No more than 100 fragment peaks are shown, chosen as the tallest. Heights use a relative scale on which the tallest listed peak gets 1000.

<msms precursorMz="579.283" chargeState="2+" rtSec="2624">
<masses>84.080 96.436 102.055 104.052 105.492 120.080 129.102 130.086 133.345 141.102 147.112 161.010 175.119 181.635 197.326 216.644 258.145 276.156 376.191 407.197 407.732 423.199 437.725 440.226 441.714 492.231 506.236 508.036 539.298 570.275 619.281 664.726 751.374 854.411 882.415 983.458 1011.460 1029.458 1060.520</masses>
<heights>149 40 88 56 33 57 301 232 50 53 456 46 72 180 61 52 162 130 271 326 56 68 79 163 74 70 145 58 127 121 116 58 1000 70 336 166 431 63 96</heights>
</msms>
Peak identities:
147.11 y1 +K
276.16 y2 +E
407.20 y3 +M
619.28 y5 +PD
437.73 y7²⁺ +RV
1060.52 y9 +AD
440.23 b4
539.30 b5 +V
751.37 b7 +PD
376.19 b7²⁺
882.42 b8 +M
441.71 b8²⁺
1011.46 b9 +E
506.24 b9²⁺
129.10 y1-H2O
130.09 y1-NH3
258.15 y2-H2O
423.20 b4-NH3
141.10 a2
983.46 a9
570.28 prec-H2O²⁺
84.08 imm(K-NH3)
102.06 imm(E)
104.05 imm(M)
Call: PADRVPDMEK (confidence 99%)
PTMs: none; Theoretical neutral mass: 1156.5547 Da; Measured neutral mass: 1156.551 Da; Order not shown by the fragments: A2-D3, P6-D7

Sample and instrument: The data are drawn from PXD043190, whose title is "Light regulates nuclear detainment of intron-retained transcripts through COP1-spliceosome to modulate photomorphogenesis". The sample comes from Arabidopsis thaliana. The sample: genotype: DCS2 overexpression (YFP tag); treatment: immunoprecipitation bait DCS2 (YFP tag). Proteolytic enzyme: trypsin. Mass spectrometer Orbitrap Fusion, fragmentation HCD.